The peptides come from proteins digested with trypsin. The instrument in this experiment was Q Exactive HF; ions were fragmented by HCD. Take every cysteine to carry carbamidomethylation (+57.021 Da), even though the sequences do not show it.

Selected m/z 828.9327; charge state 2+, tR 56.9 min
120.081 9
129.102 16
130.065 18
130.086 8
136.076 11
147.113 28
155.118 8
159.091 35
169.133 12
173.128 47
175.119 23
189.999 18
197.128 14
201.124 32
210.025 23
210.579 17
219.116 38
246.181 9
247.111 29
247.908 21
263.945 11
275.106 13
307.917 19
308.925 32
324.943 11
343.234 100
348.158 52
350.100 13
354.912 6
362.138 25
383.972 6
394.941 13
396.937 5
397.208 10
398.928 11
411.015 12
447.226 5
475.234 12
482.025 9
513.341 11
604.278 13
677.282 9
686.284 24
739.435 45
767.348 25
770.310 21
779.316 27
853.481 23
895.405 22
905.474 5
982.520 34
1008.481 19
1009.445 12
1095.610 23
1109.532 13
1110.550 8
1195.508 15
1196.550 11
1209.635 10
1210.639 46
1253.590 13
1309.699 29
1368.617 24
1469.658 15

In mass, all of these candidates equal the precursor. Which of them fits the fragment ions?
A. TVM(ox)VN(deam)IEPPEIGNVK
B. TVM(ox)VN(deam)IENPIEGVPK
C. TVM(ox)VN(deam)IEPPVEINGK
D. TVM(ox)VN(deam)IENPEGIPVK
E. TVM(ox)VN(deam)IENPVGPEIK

D. In terms of matched b and y ions, the counts are 10 for A, 11 for B, 9 for C, 13 for D and 10 for E.

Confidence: secure
Fragment ions: y1 at 147.113 | y2 at 246.181 | y3 at 343.234 | y5 at 513.341 | y7 at 739.435 | y8 at 853.481 | y9 at 982.520 | y10 at 1095.610 | y11 at 1210.639 | y12 at 1309.699 | b2 at 201.124 | b3 at 348.158 | b4 at 447.226 | y1-H2O at 129.102 | y1-NH3 at 130.086 | a2 at 173.128 | internal M(ox)VN(deam) at 362.138 | internal PEGI at 397.208